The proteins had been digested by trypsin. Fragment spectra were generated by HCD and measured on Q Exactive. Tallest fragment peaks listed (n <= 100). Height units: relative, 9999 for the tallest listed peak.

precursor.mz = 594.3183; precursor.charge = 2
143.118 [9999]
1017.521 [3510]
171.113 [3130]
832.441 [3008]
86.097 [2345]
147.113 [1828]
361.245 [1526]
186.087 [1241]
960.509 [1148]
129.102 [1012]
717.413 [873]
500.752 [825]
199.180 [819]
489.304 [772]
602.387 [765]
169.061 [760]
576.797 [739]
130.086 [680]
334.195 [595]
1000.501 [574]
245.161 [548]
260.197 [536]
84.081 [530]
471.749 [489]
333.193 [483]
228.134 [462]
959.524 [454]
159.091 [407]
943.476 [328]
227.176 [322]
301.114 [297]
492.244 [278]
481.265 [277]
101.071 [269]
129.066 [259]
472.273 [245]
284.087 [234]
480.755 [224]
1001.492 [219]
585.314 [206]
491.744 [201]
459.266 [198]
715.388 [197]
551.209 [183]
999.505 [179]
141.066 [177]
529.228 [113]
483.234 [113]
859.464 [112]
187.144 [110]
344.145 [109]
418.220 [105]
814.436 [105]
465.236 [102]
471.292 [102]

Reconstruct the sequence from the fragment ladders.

Precursor m/z = 594.3183, charge = 2+, neutral mass = 1186.622 Da.

y fragments, read from the C-terminus, starting with one water and one proton (19.018):
y1 147.113: +128.095 = K
y2 260.197: +113.084 = L/I
y3 361.245: +101.048 = T
y4 489.304: +128.059 = Q
y5 602.387: +113.083 = L/I
y6 717.413: +115.026 = D
y7 832.441: +115.028 = D
y9 1017.521: +185.080 = a gap that could be A + N, or G + Q
How far from the last y ion to MH+? 170.11 = a gap that could be A + V, or G + L/I

Here is the b series, read from the N-terminus and starting from a proton (1.007):
b2 171.113: +170.106 = a gap that could be A + V, or G + L/I
b3 228.134: +57.021 = G

b 228.134 plus y 832.441 differs from the neutral mass plus two protons by 128.06 = Q

Partial sequence: [170.106 Da]GQDDLQTLK. Any L could be I.

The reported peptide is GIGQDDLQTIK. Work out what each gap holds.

- GI: calculated 170.106, observed 170.106
The peptide's calculated mass is 1186.619 Da.

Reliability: 99%
Matched peaks:
84.081 → imm. K-NH3
86.097 → imm. L/I
101.071 → imm. Q
129.102 → y1-H2O
130.086 → y1-NH3
143.118 → a2
147.113 → y1
171.113 → b2
186.087 → internal GQ
228.134 → b3
260.197 → y2
301.114 → internal GQD
344.145 → internal DDL
361.245 → y3
471.292 → y4-H2O
471.749 → y8-H2O(2+)
472.273 → y4-NH3
480.755 → y8(2+)
489.304 → y4
500.752 → y9-NH3(2+)
585.314 → precursor-H2O(2+)
602.387 → y5
717.413 → y6
814.436 → y7-H2O
832.441 → y7
943.476 → y8-NH3
999.505 → y9-H2O
1000.501 → y9-NH3
1017.521 → y9